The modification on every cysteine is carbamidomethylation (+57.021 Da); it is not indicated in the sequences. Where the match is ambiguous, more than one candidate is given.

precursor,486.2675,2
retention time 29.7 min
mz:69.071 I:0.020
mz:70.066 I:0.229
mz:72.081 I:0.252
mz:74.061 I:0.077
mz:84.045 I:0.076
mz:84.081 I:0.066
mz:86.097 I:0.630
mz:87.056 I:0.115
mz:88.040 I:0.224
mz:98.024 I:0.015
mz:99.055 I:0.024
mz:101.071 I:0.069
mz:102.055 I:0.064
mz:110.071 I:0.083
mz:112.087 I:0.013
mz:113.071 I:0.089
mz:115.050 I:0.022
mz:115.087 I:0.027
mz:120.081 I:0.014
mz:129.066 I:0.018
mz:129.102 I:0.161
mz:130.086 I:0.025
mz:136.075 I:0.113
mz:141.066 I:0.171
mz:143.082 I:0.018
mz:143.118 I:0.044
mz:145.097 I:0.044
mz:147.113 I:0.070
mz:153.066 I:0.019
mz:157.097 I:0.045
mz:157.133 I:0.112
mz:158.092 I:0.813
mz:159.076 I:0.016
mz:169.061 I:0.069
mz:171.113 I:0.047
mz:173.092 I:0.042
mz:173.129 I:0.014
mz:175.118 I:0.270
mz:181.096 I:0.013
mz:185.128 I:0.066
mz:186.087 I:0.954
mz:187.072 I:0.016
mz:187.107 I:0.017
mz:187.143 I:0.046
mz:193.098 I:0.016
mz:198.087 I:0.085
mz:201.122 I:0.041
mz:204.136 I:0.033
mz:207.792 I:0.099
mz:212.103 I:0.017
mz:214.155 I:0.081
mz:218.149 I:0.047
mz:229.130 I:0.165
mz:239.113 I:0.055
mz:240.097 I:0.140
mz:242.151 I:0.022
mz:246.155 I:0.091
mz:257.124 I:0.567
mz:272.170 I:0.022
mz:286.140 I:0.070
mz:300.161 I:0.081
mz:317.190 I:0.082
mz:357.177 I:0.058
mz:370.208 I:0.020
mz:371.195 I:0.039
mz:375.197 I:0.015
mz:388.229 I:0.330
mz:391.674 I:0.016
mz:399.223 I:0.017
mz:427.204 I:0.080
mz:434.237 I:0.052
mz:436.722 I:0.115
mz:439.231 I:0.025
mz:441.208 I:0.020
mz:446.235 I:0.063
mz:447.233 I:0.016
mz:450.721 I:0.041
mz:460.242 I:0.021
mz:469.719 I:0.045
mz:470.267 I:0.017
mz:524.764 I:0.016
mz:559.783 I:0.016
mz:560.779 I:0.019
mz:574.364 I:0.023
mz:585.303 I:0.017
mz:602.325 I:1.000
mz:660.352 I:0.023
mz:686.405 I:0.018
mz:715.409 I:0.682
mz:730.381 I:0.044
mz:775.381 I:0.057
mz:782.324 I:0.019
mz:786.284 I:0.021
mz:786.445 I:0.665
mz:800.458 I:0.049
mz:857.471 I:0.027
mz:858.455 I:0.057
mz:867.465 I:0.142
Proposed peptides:
* NAAIDVAAAR - 0.99
Modified residues: none; Formula: C40H70N14O14; Mass error: +0.9 ppm; Intensity explained: 70%; Cleavages seen: 7 of 9; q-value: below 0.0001; Source protein: Phosphoglycerate dehydrogenase (RAM_13840, A0A9R0NV95); Location: 76-85; Observed mass: 970.520 Da; Stretches of unproven order: N1-A2, D5-V6
Fragment assignments:
mz,ion
72.081,Imm-V
86.097,Imm-L/I
87.056,a_1
88.040,Imm-D
112.087,Imm-R-NH3
115.087,internal AA-CO
143.082,internal AA
143.118,internal VA-CO
157.133,internal AI-CO
158.092,a_2
169.061,b_2-NH3
171.113,internal VA
175.118,y_1
185.128,internal AI
186.087,b_2
229.130,a_3
239.113,b_3-H2O
240.097,b_3-NH3
242.151,internal VAA
246.155,y_2
257.124,b_3
286.140,internal DVA
317.190,y_3
357.177,internal DVAA
370.208,b_4
371.195,internal AAID
388.229,y_4
399.223,internal AIDV
470.267,y_5-NH3
585.303,y_6-NH3
602.325,y_6
715.409,y_7
786.445,y_8

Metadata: The sample derives from Amycolatopsis mediterranei S699. Sample conditions: material: cells. Proteolytic enzyme: trypsin. Tandem mass spectra were obtained on Q Exactive.